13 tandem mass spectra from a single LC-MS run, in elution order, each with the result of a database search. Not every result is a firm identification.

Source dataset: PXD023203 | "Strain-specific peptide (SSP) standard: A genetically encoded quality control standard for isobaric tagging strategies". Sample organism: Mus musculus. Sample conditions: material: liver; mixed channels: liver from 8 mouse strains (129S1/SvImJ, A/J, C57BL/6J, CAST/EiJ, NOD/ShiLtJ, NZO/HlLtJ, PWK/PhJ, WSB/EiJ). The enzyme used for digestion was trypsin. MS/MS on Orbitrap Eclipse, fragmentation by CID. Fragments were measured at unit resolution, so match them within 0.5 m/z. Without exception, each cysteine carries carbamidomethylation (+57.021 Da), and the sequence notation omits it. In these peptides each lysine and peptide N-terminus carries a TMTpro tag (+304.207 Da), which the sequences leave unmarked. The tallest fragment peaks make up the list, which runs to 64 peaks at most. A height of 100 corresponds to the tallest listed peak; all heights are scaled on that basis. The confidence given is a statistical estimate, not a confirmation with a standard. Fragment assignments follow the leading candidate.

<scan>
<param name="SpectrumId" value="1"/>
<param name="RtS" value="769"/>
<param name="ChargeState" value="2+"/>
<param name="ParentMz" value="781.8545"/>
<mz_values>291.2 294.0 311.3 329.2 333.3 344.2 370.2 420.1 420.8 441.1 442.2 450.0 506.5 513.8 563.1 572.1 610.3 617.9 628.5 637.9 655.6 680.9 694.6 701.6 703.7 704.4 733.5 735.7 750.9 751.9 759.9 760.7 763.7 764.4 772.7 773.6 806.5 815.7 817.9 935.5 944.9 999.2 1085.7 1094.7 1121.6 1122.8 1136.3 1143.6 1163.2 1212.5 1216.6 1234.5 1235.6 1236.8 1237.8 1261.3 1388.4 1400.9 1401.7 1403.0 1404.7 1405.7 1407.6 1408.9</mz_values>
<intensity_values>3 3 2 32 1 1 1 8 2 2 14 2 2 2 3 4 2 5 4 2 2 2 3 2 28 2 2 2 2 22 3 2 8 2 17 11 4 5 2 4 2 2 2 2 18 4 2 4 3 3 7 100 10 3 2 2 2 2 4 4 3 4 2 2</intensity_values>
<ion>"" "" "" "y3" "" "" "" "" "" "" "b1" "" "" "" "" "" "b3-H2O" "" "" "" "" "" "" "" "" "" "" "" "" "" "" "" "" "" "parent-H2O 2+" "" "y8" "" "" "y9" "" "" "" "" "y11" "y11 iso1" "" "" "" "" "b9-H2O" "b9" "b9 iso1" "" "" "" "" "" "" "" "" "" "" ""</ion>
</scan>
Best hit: DGEEAGAYDGPR and a sodium ion in place of a proton (+21.982 Da), position not fixed by the fragments
Conf.: fairly confident, 90%

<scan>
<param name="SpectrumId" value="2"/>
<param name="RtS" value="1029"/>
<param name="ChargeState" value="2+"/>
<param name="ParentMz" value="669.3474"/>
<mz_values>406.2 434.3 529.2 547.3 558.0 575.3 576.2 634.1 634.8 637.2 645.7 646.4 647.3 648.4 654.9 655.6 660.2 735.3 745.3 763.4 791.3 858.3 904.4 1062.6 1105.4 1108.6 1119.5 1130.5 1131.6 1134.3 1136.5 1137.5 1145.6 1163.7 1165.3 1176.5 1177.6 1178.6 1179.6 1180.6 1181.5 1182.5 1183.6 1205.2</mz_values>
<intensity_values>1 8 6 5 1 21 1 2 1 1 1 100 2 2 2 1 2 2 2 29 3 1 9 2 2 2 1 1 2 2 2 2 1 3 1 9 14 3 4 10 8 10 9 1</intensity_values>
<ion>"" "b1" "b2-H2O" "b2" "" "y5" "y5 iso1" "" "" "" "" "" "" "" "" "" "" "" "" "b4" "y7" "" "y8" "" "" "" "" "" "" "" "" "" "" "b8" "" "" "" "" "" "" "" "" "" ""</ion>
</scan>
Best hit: ELSEPS[Formyl]STR
Conf.: tentative, 40%
Other contenders: ELSEPSS[Formyl]TR, tentative, 40%
Positional isomers that this scan does not fully resolve.

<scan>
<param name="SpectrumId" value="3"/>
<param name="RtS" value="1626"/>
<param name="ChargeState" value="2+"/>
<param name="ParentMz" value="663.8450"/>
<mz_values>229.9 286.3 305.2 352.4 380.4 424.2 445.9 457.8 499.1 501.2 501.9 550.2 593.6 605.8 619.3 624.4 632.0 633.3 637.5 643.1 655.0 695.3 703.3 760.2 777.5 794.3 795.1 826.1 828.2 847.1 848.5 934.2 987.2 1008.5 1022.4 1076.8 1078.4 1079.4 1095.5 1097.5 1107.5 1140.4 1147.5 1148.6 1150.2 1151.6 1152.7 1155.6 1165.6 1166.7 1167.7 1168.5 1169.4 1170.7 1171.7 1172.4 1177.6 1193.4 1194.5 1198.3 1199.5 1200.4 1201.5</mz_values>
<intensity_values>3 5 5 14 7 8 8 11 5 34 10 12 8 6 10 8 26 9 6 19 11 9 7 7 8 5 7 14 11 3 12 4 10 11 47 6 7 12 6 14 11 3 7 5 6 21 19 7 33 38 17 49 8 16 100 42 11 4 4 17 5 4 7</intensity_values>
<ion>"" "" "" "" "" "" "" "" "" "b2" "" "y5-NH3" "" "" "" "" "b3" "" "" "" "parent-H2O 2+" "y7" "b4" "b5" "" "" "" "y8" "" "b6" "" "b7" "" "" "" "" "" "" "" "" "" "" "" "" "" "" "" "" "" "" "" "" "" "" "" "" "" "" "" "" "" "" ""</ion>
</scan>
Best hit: PVMAGSSSMR
Conf.: fairly confident, 90%

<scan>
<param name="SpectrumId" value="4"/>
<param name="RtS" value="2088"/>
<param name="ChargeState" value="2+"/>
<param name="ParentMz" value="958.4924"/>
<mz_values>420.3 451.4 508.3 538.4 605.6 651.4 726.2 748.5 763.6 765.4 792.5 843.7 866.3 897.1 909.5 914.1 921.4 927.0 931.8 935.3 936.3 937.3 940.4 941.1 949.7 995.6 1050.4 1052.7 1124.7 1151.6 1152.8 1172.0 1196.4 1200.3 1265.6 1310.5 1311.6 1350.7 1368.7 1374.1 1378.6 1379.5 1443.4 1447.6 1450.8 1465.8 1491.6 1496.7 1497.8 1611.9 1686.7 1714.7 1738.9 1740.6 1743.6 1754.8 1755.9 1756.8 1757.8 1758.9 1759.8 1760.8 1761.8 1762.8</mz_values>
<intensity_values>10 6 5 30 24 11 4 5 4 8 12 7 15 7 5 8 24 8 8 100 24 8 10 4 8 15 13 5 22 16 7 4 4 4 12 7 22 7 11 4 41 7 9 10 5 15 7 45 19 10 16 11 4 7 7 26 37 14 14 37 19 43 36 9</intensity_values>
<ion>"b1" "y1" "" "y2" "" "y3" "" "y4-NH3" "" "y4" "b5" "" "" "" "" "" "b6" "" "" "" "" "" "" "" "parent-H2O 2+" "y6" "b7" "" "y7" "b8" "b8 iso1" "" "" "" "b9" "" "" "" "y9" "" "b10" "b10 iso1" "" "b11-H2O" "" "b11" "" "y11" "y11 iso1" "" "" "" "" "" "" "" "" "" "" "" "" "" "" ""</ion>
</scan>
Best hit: DGAS[Formyl]EEETNLSK
Conf.: fairly confident, 85%

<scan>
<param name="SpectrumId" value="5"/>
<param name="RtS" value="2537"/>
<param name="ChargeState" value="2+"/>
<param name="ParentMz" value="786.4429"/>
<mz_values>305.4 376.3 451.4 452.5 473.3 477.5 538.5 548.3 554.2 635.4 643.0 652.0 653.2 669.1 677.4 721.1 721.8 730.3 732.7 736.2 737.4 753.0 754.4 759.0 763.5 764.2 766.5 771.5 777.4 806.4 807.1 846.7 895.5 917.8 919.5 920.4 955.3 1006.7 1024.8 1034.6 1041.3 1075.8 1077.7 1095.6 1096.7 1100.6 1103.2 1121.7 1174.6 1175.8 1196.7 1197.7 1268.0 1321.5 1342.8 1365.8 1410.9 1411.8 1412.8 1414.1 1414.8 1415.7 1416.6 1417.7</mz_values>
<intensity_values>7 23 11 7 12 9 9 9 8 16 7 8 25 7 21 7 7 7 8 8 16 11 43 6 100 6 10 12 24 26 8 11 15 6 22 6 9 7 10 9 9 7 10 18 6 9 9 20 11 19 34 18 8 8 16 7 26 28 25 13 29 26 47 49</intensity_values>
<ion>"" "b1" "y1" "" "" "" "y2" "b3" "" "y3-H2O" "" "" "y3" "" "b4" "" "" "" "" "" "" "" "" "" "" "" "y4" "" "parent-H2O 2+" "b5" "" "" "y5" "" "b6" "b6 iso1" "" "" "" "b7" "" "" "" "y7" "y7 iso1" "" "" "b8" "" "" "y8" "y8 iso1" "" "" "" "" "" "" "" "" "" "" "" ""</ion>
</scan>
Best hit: ATAEEIS[Formyl]SK
Conf.: fairly confident, 85%

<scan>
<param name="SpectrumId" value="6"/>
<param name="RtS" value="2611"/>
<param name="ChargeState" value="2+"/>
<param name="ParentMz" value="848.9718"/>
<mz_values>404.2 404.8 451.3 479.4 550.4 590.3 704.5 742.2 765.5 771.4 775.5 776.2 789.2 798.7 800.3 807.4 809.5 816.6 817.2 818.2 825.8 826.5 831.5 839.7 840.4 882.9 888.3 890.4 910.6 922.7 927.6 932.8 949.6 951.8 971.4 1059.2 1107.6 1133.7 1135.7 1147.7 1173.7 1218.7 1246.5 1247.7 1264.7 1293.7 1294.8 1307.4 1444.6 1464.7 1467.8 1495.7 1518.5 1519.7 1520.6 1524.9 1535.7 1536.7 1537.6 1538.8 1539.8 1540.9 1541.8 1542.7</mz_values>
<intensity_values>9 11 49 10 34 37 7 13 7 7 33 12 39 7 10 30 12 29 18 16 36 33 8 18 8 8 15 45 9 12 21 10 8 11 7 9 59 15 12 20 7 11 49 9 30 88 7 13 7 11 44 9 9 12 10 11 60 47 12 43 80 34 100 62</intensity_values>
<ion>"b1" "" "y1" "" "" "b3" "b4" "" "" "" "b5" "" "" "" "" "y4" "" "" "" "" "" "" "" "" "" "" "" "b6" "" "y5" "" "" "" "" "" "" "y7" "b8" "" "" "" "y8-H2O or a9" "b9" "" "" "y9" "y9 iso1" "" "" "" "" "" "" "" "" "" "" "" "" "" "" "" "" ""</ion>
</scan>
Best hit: VGENADS[Formyl]QIK
Conf.: fairly confident, 85%

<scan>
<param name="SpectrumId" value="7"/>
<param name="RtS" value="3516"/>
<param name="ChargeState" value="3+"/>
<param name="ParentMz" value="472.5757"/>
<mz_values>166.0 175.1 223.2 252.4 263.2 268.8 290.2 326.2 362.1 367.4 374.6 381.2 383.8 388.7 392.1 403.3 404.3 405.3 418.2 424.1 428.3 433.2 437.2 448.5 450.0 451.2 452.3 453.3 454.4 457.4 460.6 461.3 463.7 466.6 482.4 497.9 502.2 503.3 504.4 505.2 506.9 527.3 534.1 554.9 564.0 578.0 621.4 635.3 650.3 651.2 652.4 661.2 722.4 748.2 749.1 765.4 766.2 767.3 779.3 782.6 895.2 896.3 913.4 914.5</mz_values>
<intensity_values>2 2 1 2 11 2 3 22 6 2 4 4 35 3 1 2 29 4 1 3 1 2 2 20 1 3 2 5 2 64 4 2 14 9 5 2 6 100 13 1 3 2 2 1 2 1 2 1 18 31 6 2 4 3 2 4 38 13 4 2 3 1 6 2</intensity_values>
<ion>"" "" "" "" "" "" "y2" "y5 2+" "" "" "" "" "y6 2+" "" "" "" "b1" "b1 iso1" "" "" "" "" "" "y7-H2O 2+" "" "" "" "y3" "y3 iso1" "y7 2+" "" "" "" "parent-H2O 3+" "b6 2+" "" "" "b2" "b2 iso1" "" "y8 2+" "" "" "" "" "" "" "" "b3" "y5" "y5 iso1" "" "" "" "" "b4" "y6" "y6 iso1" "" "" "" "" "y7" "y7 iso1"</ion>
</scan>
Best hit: VVFDDT[Dehydrated]YDR
Conf.: leaning, 65%
Other contenders: VVFDD[Dehydrated]TYDR, doubtful, 20%
Positional isomers that this scan does not fully resolve.

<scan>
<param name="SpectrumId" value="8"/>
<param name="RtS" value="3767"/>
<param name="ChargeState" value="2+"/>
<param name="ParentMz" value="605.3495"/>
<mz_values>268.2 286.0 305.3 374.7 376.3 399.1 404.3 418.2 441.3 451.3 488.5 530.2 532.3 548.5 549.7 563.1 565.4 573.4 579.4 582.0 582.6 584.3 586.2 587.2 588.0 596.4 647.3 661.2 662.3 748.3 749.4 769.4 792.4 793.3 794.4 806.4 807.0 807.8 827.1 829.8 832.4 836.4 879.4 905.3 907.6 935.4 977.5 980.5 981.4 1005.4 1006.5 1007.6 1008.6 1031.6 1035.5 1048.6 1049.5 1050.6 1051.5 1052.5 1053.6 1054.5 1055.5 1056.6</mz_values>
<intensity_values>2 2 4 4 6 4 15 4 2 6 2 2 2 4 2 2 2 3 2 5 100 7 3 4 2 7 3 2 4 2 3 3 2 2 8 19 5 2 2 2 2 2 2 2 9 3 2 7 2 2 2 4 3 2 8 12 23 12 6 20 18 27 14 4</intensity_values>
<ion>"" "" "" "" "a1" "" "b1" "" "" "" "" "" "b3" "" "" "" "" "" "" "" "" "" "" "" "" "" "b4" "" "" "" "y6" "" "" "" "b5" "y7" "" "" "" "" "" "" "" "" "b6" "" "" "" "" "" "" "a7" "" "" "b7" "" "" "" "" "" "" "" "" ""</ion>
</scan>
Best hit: VGAS[Formyl]FLQR
Conf.: fairly confident, 90%

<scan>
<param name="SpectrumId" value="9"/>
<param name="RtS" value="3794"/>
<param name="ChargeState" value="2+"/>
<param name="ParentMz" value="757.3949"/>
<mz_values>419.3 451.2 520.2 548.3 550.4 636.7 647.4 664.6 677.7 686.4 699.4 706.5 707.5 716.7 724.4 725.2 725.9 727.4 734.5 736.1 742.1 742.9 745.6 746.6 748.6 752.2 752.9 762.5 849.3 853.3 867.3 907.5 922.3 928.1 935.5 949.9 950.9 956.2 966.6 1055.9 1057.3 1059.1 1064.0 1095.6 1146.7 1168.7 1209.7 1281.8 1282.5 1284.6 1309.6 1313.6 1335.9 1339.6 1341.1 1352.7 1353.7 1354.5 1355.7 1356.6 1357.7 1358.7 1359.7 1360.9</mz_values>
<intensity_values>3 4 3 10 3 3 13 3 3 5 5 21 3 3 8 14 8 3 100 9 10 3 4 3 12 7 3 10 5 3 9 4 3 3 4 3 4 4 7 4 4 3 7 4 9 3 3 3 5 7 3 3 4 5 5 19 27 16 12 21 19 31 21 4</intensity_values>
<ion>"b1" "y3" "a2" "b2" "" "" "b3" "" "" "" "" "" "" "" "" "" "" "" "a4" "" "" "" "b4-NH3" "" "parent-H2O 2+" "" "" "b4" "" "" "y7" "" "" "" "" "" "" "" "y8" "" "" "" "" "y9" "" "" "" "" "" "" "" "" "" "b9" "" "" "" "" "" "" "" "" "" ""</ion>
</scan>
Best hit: NEVDSTLT[Formyl]FR
Conf.: fairly confident, 85%

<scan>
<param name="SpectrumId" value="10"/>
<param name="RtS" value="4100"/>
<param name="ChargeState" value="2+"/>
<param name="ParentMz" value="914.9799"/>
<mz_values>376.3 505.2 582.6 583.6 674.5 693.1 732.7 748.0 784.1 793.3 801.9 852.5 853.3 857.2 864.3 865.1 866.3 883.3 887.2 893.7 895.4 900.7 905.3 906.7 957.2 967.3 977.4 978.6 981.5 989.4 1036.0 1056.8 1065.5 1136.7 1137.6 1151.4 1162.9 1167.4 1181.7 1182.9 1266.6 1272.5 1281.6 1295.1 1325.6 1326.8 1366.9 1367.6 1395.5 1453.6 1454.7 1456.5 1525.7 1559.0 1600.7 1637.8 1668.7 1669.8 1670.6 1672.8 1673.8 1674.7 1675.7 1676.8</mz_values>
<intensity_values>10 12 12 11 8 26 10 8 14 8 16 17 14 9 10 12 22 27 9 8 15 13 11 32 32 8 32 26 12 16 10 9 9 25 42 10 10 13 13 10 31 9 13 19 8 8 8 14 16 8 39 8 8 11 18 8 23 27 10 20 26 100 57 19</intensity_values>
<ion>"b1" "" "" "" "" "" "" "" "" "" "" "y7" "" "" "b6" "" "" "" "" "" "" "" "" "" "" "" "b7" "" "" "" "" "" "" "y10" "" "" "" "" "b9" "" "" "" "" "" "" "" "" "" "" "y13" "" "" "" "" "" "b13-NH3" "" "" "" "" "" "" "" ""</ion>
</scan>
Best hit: ASTEGNIGFVNYPR
Conf.: leaning, 65%

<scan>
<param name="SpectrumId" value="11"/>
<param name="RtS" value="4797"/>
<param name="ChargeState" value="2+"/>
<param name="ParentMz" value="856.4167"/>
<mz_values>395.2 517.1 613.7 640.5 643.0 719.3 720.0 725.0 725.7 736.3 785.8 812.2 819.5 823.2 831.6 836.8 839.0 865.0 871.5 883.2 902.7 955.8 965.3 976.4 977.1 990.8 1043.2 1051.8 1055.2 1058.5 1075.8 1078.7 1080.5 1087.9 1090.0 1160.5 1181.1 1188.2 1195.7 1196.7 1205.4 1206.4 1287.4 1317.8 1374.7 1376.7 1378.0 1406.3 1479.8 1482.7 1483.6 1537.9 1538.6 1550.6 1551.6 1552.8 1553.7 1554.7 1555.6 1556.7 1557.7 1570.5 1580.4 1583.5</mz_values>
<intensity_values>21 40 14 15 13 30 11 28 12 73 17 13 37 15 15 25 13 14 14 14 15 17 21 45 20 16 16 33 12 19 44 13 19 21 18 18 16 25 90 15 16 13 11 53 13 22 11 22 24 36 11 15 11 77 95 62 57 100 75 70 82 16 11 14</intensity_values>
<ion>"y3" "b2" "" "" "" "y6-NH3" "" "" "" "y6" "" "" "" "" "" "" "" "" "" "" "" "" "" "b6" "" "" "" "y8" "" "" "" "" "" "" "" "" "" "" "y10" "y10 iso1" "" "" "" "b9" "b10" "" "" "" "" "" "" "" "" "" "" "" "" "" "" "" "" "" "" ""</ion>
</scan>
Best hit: DD[Dehydrated]GSWEVIEGYR
Conf.: tentative, 45%
Other contenders: D[Dehydrated]DGSWEVIEGYR, tentative, 45%
Positional isomers that this scan does not fully resolve.

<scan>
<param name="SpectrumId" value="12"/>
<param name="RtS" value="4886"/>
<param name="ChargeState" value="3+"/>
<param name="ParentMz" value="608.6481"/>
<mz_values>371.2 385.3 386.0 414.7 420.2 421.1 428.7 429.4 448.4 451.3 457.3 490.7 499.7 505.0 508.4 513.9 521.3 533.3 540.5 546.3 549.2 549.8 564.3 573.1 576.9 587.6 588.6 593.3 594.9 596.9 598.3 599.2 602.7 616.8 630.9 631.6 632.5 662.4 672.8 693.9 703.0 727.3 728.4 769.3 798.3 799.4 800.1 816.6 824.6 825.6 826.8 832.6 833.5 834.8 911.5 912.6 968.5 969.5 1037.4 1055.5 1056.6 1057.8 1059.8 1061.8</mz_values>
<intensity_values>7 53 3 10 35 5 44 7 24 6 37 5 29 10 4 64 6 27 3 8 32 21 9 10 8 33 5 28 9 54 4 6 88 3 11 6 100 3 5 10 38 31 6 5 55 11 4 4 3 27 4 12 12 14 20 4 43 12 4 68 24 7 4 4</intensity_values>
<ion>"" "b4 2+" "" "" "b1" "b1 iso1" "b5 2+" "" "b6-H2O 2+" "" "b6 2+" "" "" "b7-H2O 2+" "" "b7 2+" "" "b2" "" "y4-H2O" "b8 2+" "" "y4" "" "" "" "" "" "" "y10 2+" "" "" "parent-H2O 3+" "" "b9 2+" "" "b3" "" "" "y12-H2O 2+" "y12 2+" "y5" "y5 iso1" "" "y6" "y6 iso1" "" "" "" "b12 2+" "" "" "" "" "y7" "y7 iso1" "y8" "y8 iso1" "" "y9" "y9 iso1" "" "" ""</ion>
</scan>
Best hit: DIVHSGLAYT[Formyl]MER
Conf.: leaning, 80%

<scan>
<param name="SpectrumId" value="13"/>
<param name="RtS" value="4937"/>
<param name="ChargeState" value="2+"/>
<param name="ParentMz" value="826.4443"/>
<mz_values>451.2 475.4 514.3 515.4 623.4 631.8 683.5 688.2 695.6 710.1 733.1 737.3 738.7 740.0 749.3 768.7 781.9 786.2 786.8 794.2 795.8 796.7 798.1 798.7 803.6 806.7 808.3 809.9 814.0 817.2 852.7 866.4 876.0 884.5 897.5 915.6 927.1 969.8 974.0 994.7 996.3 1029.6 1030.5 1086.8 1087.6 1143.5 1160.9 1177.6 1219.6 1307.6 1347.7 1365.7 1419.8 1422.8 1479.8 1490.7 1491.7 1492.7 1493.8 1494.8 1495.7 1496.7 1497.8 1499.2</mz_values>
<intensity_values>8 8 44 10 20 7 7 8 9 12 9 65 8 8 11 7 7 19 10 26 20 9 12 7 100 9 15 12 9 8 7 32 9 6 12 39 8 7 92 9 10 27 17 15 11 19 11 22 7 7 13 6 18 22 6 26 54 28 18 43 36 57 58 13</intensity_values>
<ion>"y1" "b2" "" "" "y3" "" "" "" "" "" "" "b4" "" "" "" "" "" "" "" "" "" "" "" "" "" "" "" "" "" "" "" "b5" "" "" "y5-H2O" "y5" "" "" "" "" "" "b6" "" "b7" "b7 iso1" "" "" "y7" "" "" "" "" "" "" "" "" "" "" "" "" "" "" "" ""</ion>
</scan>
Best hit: GLFDEYGS[Formyl]K
Conf.: fairly confident, 90%